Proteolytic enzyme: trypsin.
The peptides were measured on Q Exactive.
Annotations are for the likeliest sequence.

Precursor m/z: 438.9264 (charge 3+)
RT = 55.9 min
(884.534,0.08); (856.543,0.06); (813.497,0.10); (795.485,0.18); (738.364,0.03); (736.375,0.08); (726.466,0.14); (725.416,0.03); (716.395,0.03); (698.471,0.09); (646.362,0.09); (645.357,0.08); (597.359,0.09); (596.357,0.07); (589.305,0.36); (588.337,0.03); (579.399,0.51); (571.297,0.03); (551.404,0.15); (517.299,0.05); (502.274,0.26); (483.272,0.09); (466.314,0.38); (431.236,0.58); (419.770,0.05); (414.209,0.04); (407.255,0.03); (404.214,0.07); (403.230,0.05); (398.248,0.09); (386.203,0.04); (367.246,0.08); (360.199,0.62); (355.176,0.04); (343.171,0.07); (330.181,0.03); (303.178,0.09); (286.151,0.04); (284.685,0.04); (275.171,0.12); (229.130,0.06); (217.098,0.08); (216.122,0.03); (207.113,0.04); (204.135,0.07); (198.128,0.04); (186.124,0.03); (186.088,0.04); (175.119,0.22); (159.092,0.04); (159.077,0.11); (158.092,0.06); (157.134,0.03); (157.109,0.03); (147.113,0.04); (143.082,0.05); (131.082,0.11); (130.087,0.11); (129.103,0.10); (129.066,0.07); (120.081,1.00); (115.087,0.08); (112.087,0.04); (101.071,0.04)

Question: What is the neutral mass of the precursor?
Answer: The expression (m/z − 1.00728) × 3 evaluates to 1313.757 Da.

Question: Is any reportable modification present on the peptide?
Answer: None.

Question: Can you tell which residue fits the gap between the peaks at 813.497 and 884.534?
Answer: Between the peaks lies a gap of 71.037, matching alanine (A), for which the residue mass is 71.037.

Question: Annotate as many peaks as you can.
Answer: {"120.081": "F immonium", "360.199": "y4", "431.236": "y5", "579.399": "b5", "466.314": "b4", "589.305": "y7", "502.274": "y6", "175.119": "y1", "795.485": "b7-H2O", "551.404": "a5", "726.466": "b6", "131.082": "int SA-CO", "159.077": "int SA", "813.497": "b7", "303.178": "y3", "698.471": "a6", "398.248": "b7-H2O(2+)", "736.375": "y8", "367.246": "b3", "884.534": "b8", "115.087": "int AA-CO", "129.066": "int AG", "343.171": "y4-NH3", "229.130": "y2-NH3", "158.092": "y1-NH3", "856.543": "a8", "143.082": "int AA", "101.071": "int AG-CO", "286.151": "y3-NH3", "186.088": "int AGG", "414.209": "y5-NH3", "112.087": "R-NH3 immonium", "571.297": "y7-H2O", "157.109": "y1-H2O", "216.122": "y5(2+)", "407.255": "b7(2+)"}

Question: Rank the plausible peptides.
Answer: RPLVLFSAAGGAR
How sure: very high
Further peaks fit a co-eluting peptide: KPAWIAGALEAGK, 3+, precursor 437.92. Ions: y1 147.113, y2 204.135, y3 275.171, y4 404.214, b4 483.272, y5 517.299, y6 588.337, b5 596.357, y7 645.357, y8 716.395